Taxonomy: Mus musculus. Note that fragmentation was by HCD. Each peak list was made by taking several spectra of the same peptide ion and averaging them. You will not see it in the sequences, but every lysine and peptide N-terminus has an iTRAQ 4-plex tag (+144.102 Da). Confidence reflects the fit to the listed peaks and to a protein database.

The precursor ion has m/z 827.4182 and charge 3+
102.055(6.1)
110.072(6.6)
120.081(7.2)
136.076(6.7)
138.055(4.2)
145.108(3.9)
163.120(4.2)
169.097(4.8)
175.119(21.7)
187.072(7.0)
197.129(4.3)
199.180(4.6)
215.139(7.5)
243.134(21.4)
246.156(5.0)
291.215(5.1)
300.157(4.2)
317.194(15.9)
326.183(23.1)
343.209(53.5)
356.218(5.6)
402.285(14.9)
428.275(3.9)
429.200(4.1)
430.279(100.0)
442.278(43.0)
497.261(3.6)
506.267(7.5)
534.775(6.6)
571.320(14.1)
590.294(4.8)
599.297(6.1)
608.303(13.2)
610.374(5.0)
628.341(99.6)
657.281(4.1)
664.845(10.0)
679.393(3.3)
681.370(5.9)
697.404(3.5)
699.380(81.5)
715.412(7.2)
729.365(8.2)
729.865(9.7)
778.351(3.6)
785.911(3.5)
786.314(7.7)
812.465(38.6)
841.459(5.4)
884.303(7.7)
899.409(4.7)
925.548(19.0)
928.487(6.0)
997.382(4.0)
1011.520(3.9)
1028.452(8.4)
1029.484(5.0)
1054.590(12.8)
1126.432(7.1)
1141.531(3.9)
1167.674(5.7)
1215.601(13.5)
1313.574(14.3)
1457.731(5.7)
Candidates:
- TALPTSGS[Phospho]STGELELLAGEVPAR, low, 60%
- TALPTSGSS[Phospho]TGELELLAGEVPAR, very low, 25%
- TALPTS[Phospho]GSSTGELELLAGEVPAR, very low, 5%
Taxon: Mus musculus
Explained peaks (best match): {"imm(E)": 102.06, "tag ion": 145.11, "int PA": 169.10, "y1": 175.12, "int GE": 187.07, "int VP": 197.13, "int EL-CO": 215.14, "int EL": 243.13, "b1": 246.16, "int GEL": 300.16, "b2": 317.19, "y3-NH3": 326.18, "y3": 343.21, "int LEL": 356.22, "a3": 402.29, "int GELE": 429.20, "b3": 430.28, "y4": 442.28, "y5": 571.32, "b5-H2O": 610.37, "y6": 628.34, "y7-H2O": 681.37, "b6-H2O": 697.40, "y7": 699.38, "b6": 715.41, "y8": 812.47, "b8-H3PO4": 841.46, "y9": 925.55, "b9-H3PO4": 928.49, "y10": 1054.59, "y11": 1167.67, "b12-H3PO4": 1215.60, "b12": 1313.57, "b14-H3PO4": 1457.73}